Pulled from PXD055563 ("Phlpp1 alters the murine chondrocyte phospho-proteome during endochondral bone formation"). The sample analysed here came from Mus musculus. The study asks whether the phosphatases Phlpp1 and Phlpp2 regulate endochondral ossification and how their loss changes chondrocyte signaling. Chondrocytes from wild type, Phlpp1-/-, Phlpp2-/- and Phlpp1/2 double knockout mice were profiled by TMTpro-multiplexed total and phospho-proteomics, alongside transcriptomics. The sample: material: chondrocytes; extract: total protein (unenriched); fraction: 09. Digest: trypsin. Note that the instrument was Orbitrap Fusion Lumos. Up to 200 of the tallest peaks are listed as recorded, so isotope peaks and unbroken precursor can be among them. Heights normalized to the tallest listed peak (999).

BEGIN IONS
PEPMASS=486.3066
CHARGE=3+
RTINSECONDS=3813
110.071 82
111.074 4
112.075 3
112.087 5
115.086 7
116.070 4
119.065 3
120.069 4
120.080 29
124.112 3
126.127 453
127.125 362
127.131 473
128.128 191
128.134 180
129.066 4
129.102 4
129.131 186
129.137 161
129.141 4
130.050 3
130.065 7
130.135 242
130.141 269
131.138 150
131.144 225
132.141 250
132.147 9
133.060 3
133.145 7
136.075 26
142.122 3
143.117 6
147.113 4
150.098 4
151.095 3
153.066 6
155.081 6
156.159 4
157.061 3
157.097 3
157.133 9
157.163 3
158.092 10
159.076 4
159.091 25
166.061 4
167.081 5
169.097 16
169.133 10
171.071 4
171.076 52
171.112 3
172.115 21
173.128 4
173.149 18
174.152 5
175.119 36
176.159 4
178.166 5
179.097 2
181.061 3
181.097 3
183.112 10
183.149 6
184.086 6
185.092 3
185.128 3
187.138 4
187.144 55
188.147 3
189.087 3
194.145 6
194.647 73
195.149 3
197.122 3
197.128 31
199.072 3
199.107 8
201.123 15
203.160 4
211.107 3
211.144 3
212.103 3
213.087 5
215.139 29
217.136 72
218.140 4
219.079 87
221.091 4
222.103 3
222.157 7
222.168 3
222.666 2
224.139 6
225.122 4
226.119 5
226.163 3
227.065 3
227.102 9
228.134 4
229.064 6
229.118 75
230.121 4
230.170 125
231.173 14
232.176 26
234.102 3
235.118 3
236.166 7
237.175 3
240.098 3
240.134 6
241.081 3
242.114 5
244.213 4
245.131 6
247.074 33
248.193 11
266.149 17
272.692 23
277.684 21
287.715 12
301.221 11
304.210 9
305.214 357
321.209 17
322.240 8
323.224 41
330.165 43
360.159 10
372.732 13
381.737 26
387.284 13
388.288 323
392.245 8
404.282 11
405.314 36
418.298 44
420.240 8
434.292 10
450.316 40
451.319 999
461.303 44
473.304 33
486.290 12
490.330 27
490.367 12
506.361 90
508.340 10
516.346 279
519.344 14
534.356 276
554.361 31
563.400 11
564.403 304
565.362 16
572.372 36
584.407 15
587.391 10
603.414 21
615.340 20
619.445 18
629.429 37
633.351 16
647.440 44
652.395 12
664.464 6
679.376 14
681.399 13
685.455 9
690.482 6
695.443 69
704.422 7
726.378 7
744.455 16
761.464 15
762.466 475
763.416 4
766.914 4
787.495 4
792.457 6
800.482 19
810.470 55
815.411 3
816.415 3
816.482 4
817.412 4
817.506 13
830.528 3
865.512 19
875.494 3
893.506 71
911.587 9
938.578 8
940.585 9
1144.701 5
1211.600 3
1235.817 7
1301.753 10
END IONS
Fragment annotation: 451.319 = y1 +K(+304.21) | 226.163 = y1^2 | 564.403 = y2 +I | 695.443 = y3 +M | 810.470 = y4 +D | 534.356 = b2 +K(+304.21)T | 647.440 = b3 +L | 762.466 = b4 +D | 381.737 = b4^2 | 893.506 = b5 +M | 434.292 = y1-NH3 | 792.457 = y4-H2O | 516.346 = b2-H2O | 629.429 = b3-H2O | 744.455 = b4-H2O | 372.732 = b4-H2O^2 | 875.494 = b5-H2O | 405.314 = a1 | 506.361 = a2 | 619.445 = a3 | 865.512 = a5 | 187.144 = internal TL-CO | 197.128 = internal TL-H2O | 201.123 = internal LD-CO | 215.139 = internal TL | 217.136 = internal MI-CO | 219.079 = internal DM-CO | 229.118 = internal LD | 245.131 = internal MI | 247.074 = internal DM | 330.165 = internal TLD | 360.159 = internal LDM | 305.214 = whole tag | 126.127 = reporter | 127.125 = reporter | 127.131 = reporter | 128.128 = reporter | 128.134 = reporter | 129.131 = reporter | 129.137 = reporter | 129.141 = reporter | 130.135 = reporter | 130.141 = reporter | 131.138 = reporter | 131.144 = reporter | 132.141 = reporter | 132.147 = reporter | 133.145 = reporter | 188.147 = internal TL-CO isotope | 218.140 = internal MI-CO isotope | 230.121 = internal LD isotope
Best hit: K(+304.21)TLDMIK(+304.21) (0.70); (+304.21)-KTLDMIK(+304.21) (0.05); other (0.25)
Precursor neutral mass: 1455.898 Da